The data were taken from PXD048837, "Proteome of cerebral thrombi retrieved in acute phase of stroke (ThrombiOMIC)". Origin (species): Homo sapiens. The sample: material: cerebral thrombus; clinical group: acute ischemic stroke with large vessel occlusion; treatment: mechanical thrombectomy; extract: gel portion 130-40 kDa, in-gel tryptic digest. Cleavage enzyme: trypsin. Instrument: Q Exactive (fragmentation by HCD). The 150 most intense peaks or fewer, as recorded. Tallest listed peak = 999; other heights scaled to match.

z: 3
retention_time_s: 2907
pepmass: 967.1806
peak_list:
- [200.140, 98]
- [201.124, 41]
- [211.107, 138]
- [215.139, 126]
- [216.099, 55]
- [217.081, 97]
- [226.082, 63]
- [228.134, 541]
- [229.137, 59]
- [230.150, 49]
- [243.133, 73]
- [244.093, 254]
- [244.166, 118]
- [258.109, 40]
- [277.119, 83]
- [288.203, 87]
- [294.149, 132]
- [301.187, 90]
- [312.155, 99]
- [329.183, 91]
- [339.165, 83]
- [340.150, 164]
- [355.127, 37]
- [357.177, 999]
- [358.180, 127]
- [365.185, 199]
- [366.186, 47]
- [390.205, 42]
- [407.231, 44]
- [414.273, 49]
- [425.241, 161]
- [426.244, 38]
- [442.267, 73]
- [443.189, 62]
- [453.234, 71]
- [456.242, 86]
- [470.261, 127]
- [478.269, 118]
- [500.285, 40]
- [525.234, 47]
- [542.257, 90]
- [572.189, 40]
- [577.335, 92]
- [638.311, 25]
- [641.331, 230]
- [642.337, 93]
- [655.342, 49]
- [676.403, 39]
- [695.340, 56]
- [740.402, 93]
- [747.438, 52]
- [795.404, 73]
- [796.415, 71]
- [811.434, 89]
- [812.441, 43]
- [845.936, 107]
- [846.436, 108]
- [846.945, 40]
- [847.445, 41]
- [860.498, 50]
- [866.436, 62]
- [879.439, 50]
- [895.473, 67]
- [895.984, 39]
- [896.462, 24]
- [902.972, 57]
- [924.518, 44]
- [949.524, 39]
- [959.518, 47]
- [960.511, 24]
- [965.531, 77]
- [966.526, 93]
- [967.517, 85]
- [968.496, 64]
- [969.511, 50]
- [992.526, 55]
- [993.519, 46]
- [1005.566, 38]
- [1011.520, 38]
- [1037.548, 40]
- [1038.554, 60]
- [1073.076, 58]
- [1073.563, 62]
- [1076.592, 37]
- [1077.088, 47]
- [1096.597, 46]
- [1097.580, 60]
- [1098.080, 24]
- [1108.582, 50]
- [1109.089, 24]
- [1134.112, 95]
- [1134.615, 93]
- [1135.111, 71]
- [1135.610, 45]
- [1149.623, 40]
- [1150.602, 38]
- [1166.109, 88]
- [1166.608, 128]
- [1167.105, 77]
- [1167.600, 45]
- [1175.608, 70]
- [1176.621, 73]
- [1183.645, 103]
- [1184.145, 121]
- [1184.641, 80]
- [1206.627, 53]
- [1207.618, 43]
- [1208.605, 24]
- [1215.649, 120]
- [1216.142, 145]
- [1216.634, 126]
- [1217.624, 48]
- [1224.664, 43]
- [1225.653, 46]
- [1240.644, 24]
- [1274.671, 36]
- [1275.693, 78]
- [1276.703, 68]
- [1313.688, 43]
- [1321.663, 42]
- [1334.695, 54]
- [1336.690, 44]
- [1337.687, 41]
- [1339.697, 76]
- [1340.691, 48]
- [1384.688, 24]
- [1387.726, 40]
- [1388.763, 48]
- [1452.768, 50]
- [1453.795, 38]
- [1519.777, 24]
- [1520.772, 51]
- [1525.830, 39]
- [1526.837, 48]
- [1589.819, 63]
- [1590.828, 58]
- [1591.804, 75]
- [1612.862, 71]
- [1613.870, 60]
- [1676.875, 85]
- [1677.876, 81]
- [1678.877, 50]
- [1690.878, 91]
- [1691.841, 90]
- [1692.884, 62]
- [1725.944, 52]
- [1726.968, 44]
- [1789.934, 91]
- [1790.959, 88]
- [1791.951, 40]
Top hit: LNEIVDAANAVISHIDQTALAVYIAM(+15.99)K
Confidence: 99%
Modifications: oxidation on M26
Formula: C128H211N33O41S
Calculated monoisotopic mass: 2898.5161 Da
Share of listed intensity explained: 64%
Cleavages seen: 22 of 26
Measured neutral mass: 2898.520 Da
Residues the ladder does not order: L1-N2, N9-A10, T18-A19, M26-K27
Labelled peaks: a2 200.140 | int(IS) 201.124 | b2-NH3 211.107 | int(EI-CO) 215.139 | int(NE-CO) 216.099 | int(NE-H2O) 226.082 | b2 228.134 | b2 isotope 229.137 | y2-CH4SO 230.150 | int(EI) 243.133 | int(NE) 244.093 | int(DAA) 258.109 | y2-NH3 277.119 | y2 294.149 | y3-CH4SO 301.187 | a3 329.183 | b3-H2O 339.165 | b3-NH3 340.150 | b3 357.177 | b3 isotope 358.180 | y3 365.185 | y3 isotope 366.186 | y4-CH4SO 414.273 | a4 442.267 | b4-NH3 453.234 | int(NEIV) 456.242 | b4 470.261 | y4 478.269 | y5-CH4SO 577.335 | y5 641.331 | y5 isotope 642.337 | y6-CH4SO 676.403 | y6 740.402 | y7-CH4SO 747.438 | y7 811.434 | y7 isotope 812.441 | y16²⁺ 895.473 | y8 924.518 | b10 1011.520 | y19²⁺ 1037.548 | y20²⁺ 1073.076 | y21-CH4SO²⁺ 1076.592 | y21-CH4SO²⁺ isotope 1077.088 | y10 1096.597 | y21²⁺ 1108.582 | y21²⁺ isotope 1109.089 | y22²⁺ 1166.109 | y22²⁺ isotope 1166.608 | y22²⁺ 2nd isotope 1167.105 | y22²⁺ 3rd isotope 1167.600 | y23-CH4SO²⁺ 1183.645 | y23-CH4SO²⁺ isotope 1184.145 | y23-CH4SO²⁺ 2nd isotope 1184.641 | b12-NH3 1206.627 | y23²⁺ 1215.649 | y23²⁺ isotope 1216.142 | y23²⁺ 2nd isotope 1216.634 | y11 1224.664 | y12-CH4SO 1275.693 | y12-CH4SO isotope 1276.703 | y12-H2O 1321.663 | y25²⁺ 1336.690 | y12 1339.697 | y12 isotope 1340.691 | y13 1452.768 | y14-CH4SO 1525.830 | y14-CH4SO isotope 1526.837 | y14 1589.819 | y14 isotope 1590.828 | y15-CH4SO 1612.862 | y15-CH4SO isotope 1613.870 | y15 1676.875 | y15 isotope 1677.876 | y15 2nd isotope 1678.877 | y16-CH4SO 1725.944 | y16 1789.934